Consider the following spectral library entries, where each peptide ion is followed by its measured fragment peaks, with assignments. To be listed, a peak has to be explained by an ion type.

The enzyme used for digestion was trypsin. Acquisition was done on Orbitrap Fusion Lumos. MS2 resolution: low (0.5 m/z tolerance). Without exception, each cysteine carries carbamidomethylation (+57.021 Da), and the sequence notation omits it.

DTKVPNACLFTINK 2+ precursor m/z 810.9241
129.14   1000 [y1-H2O]; 147.05   24 [y1]; 189.03   37 [a2]; 243.10   23 [y2-H2O]; 244.05   52 [y2-NH3];
261.14   119 [y2]; 327.17   188 [b3-H2O]; 345.15   168 [b3]; 374.24   44 [y3]; 416.22   113 [a4];
426.30   319 [b4-H2O]; 444.25   600 [b4]; 475.22   85 [y4]; 622.24   101 [y5]; 638.85   27 [y11++];
703.20   119 [y12++]; 726.28   27 [b7]; 735.36   61 [y6]; 802.00   57 [parent-H2O++]; 895.37   52 [y7];
1177.56   35 [y10]
Probability: 99%